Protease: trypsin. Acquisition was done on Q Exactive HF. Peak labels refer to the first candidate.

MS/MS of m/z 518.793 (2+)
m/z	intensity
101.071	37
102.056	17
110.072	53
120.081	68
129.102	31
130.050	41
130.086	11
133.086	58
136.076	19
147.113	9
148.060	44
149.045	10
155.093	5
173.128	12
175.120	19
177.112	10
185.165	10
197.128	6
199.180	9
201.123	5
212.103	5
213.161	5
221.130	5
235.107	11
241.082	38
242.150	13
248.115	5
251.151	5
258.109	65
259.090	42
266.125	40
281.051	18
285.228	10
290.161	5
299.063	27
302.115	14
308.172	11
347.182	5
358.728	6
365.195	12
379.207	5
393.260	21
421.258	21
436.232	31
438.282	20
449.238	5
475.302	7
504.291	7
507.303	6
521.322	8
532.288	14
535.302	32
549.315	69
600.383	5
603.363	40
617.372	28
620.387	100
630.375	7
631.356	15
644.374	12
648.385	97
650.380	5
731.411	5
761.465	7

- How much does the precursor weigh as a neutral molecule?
  Using (m/z − 1.00728) × 2, the mass is 1035.571 Da.

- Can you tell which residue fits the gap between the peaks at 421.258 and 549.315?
  It works out to 128.057, which fits glutamine (Q) (residue mass 128.059).

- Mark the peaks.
  101.07 -> Imm-Q; 102.06 -> Imm-E; 110.07 -> Imm-H; 130.05 -> y1-H2O; 148.06 -> y1; 258.11 -> y2-H2O; 259.09 -> y2-NH3; 308.17 -> internal GLH; 365.20 -> internal HQV; 379.21 -> internal LHQ; 393.26 -> a4; 421.26 -> b4; 436.23 -> internal GLHQ; 521.32 -> a5; 532.29 -> b5-NH3; 549.32 -> b5; 620.39 -> a6; 630.38 -> b6-H2O; 631.36 -> b6-NH3; 648.39 -> b6; 761.47 -> b7

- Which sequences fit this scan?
  LGLHQVLQE (0.95)

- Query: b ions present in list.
  b4, b5, b6 and b7.